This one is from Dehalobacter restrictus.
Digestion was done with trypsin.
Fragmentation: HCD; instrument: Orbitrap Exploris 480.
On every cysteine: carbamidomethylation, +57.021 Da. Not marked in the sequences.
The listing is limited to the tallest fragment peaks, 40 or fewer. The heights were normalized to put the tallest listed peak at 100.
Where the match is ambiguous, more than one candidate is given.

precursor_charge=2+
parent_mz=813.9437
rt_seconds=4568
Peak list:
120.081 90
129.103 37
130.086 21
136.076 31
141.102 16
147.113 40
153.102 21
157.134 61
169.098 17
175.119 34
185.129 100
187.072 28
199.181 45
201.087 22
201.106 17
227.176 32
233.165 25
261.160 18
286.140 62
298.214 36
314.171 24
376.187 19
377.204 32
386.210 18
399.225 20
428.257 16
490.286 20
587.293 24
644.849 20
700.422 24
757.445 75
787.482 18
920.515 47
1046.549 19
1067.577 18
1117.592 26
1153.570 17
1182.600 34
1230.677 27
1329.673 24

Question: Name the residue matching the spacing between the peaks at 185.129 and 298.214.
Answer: Difference 113.085, in line with leucine or isoleucine (L/I) (residue mass 113.084).

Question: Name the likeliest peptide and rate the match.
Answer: ALLFDFYGPLLTEK
Reliability: 0.99
Next best: none found

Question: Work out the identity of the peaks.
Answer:
147.113 y1
377.204 y3
490.286 y4
700.422 y6
757.445 y7
920.515 y8
1067.577 y9
1182.600 y10
1329.673 y11
185.129 b2
298.214 b3
129.103 y1-H2O
130.086 y1-NH3
157.134 a2
199.181 int(LL-CO)
227.176 int(LL)
233.165 int(LF-CO)
261.160 int(LF)
376.187 int(LFD)
120.081 Imm-F
136.076 Imm-Y

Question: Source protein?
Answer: UPF0122 protein GQ588_05605 (GQ588_05605, A0A857DHP3), residues 8 to 21.

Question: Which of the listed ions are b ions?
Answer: b2 and b3.